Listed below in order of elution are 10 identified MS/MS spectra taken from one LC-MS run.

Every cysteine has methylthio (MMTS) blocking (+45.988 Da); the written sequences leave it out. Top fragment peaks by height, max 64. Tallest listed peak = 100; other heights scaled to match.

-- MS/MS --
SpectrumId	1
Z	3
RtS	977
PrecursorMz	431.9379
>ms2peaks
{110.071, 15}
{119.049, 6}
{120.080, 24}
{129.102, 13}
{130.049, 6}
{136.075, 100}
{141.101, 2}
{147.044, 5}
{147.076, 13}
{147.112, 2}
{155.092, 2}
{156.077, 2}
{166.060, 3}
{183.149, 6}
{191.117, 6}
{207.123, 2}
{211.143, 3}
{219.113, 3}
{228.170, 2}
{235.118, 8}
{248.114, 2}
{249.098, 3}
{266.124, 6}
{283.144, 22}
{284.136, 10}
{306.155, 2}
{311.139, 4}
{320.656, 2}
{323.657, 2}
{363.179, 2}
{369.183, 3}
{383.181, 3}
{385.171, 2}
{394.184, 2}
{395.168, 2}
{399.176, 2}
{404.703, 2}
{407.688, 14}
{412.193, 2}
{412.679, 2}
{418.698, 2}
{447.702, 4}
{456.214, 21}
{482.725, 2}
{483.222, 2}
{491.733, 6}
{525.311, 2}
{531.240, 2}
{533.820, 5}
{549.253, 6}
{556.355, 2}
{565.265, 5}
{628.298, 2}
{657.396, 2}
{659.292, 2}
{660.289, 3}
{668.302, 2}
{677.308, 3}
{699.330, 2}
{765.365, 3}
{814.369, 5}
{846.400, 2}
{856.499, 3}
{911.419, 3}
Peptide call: KVPIAQTGPVRK (very likely)
Backbone bonds with an ion: 5 of 11; Observed mass: 1292.792 Da; Order not shown by the fragments: K1-V2, P3-I4, A5-Q6, G8-R11
Matched peaks: y1 at 147.11; y5 at 556.36; y6 at 657.40; y8 at 856.50; y10++ at 533.82; b2 at 228.17; y1-H2O at 129.10; y10-NH3++ at 525.31; b2-NH3 at 211.14

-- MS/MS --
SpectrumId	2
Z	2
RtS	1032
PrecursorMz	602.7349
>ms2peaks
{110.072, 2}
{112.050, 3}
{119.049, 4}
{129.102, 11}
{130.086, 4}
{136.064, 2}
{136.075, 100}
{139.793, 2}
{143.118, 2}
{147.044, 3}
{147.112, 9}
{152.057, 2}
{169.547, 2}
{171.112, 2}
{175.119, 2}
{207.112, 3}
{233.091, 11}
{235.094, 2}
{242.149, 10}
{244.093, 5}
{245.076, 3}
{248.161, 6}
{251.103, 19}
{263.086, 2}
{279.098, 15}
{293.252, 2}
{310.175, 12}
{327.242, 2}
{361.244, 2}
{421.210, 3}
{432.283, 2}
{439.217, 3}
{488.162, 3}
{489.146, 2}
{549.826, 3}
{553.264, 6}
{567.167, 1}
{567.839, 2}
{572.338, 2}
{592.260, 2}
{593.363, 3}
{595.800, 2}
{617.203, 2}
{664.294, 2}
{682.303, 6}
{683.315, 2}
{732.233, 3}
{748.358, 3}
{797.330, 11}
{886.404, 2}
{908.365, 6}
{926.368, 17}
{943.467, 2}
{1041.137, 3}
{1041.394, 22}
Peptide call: YDEDENEYK (near certain)
Backbone bonds with an ion: 8 of 8; Observed mass: 1203.455 Da; Order not shown by the fragments: none
Matched peaks: y1 at 147.11; y2 at 310.18; y3 at 439.22; y4 at 553.26; y5 at 682.30; y6 at 797.33; y7 at 926.37; y8 at 1041.39; b2 at 279.10; y1-H2O at 129.10; y1-NH3 at 130.09; y3-H2O at 421.21; y5-H2O at 664.29; y7-H2O at 908.37; a2 at 251.10; internal EN at 244.09; internal DE at 245.08; internal EDEN at 488.16; internal DEDE at 489.15; imm Y at 136.08

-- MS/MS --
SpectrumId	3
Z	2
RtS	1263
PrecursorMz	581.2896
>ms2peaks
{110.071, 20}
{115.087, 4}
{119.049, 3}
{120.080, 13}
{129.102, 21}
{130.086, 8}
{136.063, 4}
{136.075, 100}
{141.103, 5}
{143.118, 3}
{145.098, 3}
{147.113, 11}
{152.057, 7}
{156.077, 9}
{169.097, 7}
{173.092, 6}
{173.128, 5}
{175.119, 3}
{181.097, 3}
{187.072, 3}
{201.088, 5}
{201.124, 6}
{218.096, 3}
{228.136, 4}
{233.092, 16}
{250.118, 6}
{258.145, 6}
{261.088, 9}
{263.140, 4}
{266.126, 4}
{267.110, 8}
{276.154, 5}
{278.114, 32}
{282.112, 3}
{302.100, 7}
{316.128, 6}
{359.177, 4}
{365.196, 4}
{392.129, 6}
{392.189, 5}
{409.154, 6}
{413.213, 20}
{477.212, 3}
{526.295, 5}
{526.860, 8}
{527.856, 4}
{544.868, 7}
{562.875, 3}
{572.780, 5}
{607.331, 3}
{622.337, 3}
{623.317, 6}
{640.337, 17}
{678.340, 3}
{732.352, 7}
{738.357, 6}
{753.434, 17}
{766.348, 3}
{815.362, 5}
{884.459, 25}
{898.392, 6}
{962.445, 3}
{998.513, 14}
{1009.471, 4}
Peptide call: YNMLNIHEK (near certain)
Backbone bonds with an ion: 8 of 8; Observed mass: 1160.565 Da; Order not shown by the fragments: none
Matched peaks: y1 at 147.11; y2 at 276.15; y3 at 413.21; y4 at 526.30; y5 at 640.34; y6 at 753.43; y7 at 884.46; y8 at 998.51; b2 at 278.11; b3 at 409.15; y1-H2O at 129.10; y1-NH3 at 130.09; y2-H2O at 258.15; y5-H2O at 622.34; y5-NH3 at 623.32; b2-NH3 at 261.09; b3-NH3 at 392.13; b6-NH3 at 732.35; a2 at 250.12; precursor-NH3++ at 572.78; internal LN at 228.14; internal HE at 267.11; internal NIH at 365.20; imm H at 110.07; imm Y at 136.08

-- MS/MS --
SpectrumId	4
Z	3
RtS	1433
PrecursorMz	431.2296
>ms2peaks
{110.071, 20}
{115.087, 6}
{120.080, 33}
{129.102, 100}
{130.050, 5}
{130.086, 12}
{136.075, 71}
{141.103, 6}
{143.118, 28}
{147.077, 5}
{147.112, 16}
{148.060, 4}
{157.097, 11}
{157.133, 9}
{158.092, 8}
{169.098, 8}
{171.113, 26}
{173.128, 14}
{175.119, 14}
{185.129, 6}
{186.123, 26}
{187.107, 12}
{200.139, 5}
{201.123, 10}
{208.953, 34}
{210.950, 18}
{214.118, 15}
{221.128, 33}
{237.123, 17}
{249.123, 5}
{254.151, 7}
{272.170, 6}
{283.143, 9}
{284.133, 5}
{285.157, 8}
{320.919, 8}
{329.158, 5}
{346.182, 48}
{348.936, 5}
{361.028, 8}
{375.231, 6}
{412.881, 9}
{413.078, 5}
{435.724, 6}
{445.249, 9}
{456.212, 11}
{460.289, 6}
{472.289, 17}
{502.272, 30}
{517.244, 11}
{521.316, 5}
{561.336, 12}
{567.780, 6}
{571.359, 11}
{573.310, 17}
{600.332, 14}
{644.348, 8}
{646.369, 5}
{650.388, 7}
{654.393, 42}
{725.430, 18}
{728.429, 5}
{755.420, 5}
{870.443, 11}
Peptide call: NVALSYAAGVGGGR (near certain)
Backbone bonds with an ion: 8 of 13; Observed mass: 1290.667 Da; Order not shown by the fragments: N1-V2, L4-Y6
Matched peaks: y1 at 175.12; y4 at 346.18; y5 at 445.25; y6 at 502.27; y7 at 573.31; y8 at 644.35; b2 at 214.12; b3 at 285.16; y1-NH3 at 158.09; y4-NH3 at 329.16; a2 at 186.12; imm Y at 136.08

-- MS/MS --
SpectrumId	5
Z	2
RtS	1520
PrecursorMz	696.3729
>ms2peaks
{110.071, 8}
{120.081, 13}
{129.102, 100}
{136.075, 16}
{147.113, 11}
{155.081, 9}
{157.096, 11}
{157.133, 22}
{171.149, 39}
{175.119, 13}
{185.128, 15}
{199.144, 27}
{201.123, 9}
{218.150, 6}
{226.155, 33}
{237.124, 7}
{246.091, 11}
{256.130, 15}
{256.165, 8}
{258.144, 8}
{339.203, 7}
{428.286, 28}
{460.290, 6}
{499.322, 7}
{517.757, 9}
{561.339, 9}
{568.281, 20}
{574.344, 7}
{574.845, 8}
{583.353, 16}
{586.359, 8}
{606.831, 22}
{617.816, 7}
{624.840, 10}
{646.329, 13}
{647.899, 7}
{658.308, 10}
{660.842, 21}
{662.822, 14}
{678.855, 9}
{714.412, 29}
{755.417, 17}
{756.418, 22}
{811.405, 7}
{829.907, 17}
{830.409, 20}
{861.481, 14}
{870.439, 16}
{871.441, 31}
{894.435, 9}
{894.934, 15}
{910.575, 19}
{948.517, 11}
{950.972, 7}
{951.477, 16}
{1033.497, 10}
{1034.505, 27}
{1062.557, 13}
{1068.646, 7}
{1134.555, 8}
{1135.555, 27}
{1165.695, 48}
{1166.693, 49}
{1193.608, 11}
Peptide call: VVMNSFGASAPLAK (near certain)
Backbone bonds with an ion: 10 of 13; Observed mass: 1390.731 Da; Order not shown by the fragments: G7-A8, P11-L12
Matched peaks: y1 at 147.11; y2 at 218.15; y4 at 428.29; y5 at 499.32; y6 at 586.36; y8 at 714.41; y9 at 861.48; y10 at 948.52; y11 at 1062.56; y12 at 1193.61; b2 at 199.14; y1-H2O at 129.10; y2-NH3 at 201.12; a2 at 171.15; internal SAP at 256.13; imm F at 120.08

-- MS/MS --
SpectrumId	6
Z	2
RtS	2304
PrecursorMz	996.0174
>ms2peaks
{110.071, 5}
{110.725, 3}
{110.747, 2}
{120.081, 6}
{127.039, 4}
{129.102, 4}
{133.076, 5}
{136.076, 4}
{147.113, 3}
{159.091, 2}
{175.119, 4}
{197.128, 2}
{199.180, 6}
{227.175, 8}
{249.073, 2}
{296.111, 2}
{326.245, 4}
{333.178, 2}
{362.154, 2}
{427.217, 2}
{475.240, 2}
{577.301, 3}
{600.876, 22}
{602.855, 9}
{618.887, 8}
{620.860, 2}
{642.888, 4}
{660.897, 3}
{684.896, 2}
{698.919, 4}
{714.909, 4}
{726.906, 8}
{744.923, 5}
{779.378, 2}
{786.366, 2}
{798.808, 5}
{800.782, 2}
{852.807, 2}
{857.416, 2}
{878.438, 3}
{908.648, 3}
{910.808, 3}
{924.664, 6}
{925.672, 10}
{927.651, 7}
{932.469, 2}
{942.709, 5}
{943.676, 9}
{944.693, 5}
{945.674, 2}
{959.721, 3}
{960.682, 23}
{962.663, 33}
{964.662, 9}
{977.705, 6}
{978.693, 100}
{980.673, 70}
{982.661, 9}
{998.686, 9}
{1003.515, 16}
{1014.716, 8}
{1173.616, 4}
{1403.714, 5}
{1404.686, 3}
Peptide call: LIVCITEGIPTLDMLDAK (very likely)
Backbone bonds with an ion: 9 of 17; Observed mass: 1990.020 Da; Order not shown by the fragments: T6-E7, G8-I9, P10-D13, M14-L15, D16-A17
Matched peaks: y1 at 147.11; y3 at 333.18; y5 at 577.30; y9 at 1003.52; y11 at 1173.62; y13 at 1403.71; b2 at 227.18; b3 at 326.25; b4 at 475.24; y1-H2O at 129.10; b8-H2O at 857.42; a2 at 199.18

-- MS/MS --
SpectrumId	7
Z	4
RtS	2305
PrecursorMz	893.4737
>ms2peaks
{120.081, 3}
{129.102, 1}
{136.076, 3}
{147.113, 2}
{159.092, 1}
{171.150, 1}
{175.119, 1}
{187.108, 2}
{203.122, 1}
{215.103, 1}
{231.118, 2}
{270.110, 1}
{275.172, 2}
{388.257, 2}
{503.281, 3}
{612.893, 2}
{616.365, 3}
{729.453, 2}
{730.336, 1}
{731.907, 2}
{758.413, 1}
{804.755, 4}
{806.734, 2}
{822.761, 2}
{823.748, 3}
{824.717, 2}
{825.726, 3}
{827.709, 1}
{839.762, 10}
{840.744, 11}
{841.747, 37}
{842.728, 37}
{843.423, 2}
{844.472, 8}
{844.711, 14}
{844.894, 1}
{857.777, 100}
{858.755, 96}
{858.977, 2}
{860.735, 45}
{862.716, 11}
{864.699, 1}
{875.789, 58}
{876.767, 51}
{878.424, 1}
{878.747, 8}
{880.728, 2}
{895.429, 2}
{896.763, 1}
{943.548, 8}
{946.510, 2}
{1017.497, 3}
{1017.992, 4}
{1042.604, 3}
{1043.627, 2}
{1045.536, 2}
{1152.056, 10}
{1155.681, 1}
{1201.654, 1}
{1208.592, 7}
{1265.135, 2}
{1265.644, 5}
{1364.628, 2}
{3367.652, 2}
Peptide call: DVDLSTVHYLSGPVGVHGAEPGDLLVVDLLDIGAK (very likely)
Backbone bonds with an ion: 13 of 34; Observed mass: 3569.866 Da; Order not shown by the fragments: D1-V2, D3-E20, P21-D23, G33-A34
Matched peaks: y1 at 147.11; y3 at 275.17; y4 at 388.26; y5 at 503.28; y6 at 616.37; y7 at 729.45; y8 at 844.47; y9 at 943.55; y10 at 1042.60; y11 at 1155.68; b2 at 215.10; b20++ at 1017.50; b23++ at 1152.06; b24++ at 1208.59; b25++ at 1265.14; b26+++ at 876.77; y1-H2O at 129.10; a2 at 187.11; imm Y at 136.08; b20++ iso1 at 1017.99; b25++ iso1 at 1265.64

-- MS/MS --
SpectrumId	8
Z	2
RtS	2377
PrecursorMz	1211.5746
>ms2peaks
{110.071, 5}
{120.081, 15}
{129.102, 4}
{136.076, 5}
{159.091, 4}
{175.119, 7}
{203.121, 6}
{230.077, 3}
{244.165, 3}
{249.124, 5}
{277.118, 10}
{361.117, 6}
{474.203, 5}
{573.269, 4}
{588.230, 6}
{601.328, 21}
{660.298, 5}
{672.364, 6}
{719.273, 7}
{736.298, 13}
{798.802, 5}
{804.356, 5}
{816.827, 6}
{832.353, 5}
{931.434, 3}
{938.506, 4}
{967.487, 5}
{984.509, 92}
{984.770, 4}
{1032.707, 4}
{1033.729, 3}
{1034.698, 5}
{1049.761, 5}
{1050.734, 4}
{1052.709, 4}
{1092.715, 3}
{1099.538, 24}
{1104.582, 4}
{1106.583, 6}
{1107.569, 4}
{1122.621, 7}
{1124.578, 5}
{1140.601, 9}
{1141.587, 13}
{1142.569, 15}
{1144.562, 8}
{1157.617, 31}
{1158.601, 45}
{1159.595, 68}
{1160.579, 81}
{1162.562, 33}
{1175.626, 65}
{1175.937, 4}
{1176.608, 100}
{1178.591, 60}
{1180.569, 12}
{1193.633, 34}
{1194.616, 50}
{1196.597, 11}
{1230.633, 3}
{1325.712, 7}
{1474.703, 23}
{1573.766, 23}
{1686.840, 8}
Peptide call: FEVDNMIVCLIDPNTAPLSER (near certain)
Backbone bonds with an ion: 10 of 20; Observed mass: 2421.135 Da; Order not shown by the fragments: F1-E2, V3-M6, P13-T15, P17-E20
Matched peaks: y1 at 175.12; y5 at 601.33; y6 at 672.36; y9 at 984.51; y10 at 1099.54; y12 at 1325.71; y13 at 1474.70; y14 at 1573.77; y15 at 1686.84; b2 at 277.12; b6 at 736.30; y9-NH3 at 967.49; y11-H2O at 1194.62; b5-NH3 at 588.23; b6-NH3 at 719.27; b7-NH3 at 832.35; b8-NH3 at 931.43; a2 at 249.12; internal DNM at 361.12; internal DNMI at 474.20; imm F at 120.08

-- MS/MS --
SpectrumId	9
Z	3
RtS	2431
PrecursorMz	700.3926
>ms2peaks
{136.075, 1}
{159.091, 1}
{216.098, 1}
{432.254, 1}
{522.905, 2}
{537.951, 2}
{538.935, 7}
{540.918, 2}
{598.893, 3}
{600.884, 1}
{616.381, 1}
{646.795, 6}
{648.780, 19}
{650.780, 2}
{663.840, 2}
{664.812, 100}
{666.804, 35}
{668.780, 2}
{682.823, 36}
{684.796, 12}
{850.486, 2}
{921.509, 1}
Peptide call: TNWLASPPLVVAYALAGTVR (very likely)
Backbone bonds with an ion: 5 of 19; Observed mass: 2098.156 Da; Order not shown by the fragments: T1-N2, W3-V11, Y13-A14, L15-A16, G17-R20
Matched peaks: y4 at 432.25; y6 at 616.38; y8 at 850.49; y9 at 921.51; b2 at 216.10; imm Y at 136.08; imm W at 159.09

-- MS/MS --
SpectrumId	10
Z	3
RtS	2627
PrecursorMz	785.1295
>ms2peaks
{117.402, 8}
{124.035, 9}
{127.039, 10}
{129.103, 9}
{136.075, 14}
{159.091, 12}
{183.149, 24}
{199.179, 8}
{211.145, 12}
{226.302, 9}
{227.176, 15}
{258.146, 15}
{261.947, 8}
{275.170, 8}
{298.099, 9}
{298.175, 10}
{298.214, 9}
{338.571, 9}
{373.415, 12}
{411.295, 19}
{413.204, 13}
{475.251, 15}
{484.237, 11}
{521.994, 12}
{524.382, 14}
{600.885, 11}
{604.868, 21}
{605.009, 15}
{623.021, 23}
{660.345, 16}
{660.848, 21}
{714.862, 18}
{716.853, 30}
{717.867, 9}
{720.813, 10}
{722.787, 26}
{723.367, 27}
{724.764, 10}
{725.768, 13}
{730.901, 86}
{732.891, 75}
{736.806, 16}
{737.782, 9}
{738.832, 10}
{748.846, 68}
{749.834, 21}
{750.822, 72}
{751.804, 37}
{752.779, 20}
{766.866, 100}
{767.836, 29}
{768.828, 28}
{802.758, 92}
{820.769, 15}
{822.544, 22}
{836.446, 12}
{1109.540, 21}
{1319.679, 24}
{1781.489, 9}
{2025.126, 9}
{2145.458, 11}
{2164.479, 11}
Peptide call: LLALILQGLVPLSDAITFAEQK (near certain)
Backbone bonds with an ion: 11 of 21; Observed mass: 2352.367 Da; Order not shown by the fragments: L6-G8, L9-V10, P11-L12, S13-A15, T17-F18, A19-E20, Q21-K22
Matched peaks: y2 at 275.17; y4 at 475.25; y6 at 723.37; y7 at 836.45; y10 at 1109.54; y12 at 1319.68; y12++ at 660.35; b2 at 227.18; b3 at 298.21; b4 at 411.30; b5 at 524.38; b8 at 822.54; y1-H2O at 129.10; y2-NH3 at 258.15; a2 at 199.18; y12++ iso1 at 660.85

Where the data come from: The sample was digested using trypsin. Fragmentation was carried out by HCD, with Orbitrap Exploris 480 as the instrument.